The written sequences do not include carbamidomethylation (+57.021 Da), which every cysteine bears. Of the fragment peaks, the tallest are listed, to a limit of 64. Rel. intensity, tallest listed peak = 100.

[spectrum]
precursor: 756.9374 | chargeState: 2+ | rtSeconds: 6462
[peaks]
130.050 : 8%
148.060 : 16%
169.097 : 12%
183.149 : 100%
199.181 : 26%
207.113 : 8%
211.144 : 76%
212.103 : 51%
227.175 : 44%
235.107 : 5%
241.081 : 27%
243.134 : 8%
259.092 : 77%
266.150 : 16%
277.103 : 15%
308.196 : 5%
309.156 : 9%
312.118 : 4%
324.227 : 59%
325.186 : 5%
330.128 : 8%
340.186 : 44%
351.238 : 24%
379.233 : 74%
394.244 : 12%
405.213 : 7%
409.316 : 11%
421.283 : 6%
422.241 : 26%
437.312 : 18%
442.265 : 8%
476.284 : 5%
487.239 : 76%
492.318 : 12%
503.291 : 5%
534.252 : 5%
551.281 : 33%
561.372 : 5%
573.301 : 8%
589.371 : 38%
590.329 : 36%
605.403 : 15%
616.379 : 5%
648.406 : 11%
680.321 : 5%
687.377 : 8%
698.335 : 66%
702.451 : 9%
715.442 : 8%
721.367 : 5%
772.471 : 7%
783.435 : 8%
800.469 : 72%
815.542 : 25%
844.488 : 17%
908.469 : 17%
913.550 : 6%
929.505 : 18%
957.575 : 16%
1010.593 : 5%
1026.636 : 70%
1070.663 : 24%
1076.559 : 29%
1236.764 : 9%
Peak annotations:
m/z 259.092: b2
m/z 241.081: b2-H2O
m/z 1070.663: y10
m/z 844.488: y8
m/z 957.575: y9
m/z 1236.764: y12-H2O
m/z 330.128: b3
m/z 715.442: y7
m/z 503.291: y5
m/z 1010.593: b9
m/z 616.379: y6
m/z 312.118: b3-H2O
Top candidate: EEAILLEVLASAVR
Chance of being right: 90%
PTMs: none
Molecular formula: C67H117N17O22
Error: +2.9 ppm
Intensity explained: 14%
Species: Sordaria macrospora
Measured neutral mass: 1511.860 Da

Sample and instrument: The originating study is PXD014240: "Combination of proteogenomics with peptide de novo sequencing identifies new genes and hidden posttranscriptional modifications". Sample organism: Sordaria macrospora. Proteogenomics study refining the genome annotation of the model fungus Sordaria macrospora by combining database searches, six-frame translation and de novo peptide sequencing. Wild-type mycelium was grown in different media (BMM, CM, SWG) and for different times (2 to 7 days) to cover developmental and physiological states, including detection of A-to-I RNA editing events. Proteins were cut into peptides with trypsin.